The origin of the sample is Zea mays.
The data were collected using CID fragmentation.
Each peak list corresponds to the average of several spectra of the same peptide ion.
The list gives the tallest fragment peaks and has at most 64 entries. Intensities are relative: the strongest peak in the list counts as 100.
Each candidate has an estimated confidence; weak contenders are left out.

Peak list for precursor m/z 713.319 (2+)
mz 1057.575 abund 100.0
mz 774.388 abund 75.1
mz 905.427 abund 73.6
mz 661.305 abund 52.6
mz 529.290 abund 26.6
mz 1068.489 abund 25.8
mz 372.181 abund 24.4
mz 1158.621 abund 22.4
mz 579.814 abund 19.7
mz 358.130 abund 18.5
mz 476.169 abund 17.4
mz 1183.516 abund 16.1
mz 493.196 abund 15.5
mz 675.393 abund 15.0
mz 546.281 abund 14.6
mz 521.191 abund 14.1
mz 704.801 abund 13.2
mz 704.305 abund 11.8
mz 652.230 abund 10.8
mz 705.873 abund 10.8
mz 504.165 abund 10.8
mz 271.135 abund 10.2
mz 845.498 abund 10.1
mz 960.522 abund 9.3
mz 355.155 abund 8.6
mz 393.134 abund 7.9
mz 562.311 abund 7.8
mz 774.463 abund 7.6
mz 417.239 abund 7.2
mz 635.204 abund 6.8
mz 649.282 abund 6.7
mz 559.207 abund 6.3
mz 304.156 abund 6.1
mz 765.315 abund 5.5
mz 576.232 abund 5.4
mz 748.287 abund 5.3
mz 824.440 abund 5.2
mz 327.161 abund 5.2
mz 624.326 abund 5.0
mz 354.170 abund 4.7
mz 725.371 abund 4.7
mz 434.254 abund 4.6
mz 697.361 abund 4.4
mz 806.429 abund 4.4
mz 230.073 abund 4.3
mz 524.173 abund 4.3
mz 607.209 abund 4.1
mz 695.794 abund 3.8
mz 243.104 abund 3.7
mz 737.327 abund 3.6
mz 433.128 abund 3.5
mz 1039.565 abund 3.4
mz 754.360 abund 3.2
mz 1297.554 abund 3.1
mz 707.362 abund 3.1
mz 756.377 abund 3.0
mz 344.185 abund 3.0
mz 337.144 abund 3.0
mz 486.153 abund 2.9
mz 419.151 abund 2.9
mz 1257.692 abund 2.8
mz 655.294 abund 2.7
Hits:
- GANDYMLDEIER [very strong, 99%]
PTMs: none
Formula: C59H92N16O23S
Theoretical neutral mass: 1424.6242 Da
Cleavages seen: 9 of 11
Residues the ladder does not order: G1-A2, E11-R12
Fragment matches: 230.073 = internal ND; 243.104 = b3; 304.156 = y2; 358.130 = b4; 393.134 = internal NDY; 417.239 = y3; 493.196 = a5; 504.165 = b5-NH3; 521.191 = b5; 524.173 = internal NDYM; 546.281 = y4; 635.204 = b6-NH3; 649.282 = y10++; 652.230 = b6; 661.305 = y5; 704.305 = prec-H2O++; 704.801 = prec-NH3++; 737.327 = a7; 748.287 = b7-NH3; 756.377 = y6-H2O; 765.315 = b7; 774.388 = y6; 905.427 = y7; 1068.489 = y8; 1183.516 = y9; 1297.554 = y10